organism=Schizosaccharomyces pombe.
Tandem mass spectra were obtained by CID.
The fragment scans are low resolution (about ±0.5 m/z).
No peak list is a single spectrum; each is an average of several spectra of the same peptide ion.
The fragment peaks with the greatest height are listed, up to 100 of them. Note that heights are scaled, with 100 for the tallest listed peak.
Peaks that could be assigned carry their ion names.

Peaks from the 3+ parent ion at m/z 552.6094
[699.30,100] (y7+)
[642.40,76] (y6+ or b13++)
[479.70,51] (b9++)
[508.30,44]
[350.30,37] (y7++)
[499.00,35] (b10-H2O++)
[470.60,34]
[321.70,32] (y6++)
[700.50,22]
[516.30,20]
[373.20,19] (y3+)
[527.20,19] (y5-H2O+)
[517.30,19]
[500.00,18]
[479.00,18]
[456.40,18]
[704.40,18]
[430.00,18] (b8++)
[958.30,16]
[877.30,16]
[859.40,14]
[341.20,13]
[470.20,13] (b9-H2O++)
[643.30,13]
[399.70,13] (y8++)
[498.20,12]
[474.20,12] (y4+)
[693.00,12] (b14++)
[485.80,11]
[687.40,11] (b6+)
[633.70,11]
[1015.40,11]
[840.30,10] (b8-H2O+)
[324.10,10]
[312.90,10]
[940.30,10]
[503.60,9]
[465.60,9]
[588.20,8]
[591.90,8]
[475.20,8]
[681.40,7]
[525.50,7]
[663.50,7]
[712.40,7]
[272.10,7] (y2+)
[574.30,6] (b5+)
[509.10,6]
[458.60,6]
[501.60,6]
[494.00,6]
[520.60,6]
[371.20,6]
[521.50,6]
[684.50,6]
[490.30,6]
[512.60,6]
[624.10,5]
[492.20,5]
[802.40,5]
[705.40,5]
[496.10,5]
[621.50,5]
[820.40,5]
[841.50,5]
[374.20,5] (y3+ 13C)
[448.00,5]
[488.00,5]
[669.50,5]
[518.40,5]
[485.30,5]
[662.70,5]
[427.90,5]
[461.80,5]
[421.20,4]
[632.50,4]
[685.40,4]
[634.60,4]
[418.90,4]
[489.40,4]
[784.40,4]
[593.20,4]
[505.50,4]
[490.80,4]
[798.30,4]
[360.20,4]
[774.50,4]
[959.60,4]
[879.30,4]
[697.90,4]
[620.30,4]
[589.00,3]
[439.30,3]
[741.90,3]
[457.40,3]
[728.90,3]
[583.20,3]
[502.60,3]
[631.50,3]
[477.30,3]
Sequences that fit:
- HYASDLNGVGPATTPR 99%
Modifications: none
Calculated mass: 1654.8063 Da
Cleavages seen: 8 of 15
Organism: Schizosaccharomyces pombe